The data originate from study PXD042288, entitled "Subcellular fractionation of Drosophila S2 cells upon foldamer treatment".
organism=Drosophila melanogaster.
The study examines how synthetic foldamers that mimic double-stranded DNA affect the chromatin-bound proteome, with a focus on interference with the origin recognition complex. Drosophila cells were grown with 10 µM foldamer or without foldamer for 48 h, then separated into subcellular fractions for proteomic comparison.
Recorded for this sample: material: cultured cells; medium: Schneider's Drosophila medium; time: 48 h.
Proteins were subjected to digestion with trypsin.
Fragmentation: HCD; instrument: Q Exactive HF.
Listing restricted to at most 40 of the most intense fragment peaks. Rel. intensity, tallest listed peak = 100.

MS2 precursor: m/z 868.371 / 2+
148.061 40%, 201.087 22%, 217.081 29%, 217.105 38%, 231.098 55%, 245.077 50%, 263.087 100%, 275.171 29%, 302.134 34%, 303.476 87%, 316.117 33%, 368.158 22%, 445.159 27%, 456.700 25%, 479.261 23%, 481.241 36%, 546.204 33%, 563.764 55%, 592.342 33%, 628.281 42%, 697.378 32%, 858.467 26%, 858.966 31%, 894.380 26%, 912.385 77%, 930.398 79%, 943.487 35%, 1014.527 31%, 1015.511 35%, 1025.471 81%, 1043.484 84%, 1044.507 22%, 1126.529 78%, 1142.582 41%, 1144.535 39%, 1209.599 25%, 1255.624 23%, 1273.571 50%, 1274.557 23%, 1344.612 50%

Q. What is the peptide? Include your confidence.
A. ETHIM(ox)NSTITEAEDE [very high, 99%]

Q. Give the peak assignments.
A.
  263.09 y2
  1043.48 b9
  1025.47 b9-H2O
  930.40 b8
  1126.53 b10-H2O
  912.39 b8-H2O
  563.76 b10-H2O^2
  231.10 b2
  1344.61 b12
  1273.57 b11
  245.08 y2-H2O
  628.28 b5
  148.06 y1
  1144.54 b10
  481.24 b4
  302.13 internal-TEA
  316.12 internal-AED
  445.16 y4-H2O
  456.70 b8-H2O^2
  368.16 b3
  201.09 internal-EA

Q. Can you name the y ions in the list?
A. y1 and y2.

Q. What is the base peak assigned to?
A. Ion y2 is the peak at m/z 263.087: the last 2 residues (DE), charge 1+.

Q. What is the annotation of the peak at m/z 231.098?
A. What appears at m/z 231.098 is b2, namely the first 2 residues (ET), charge 1+.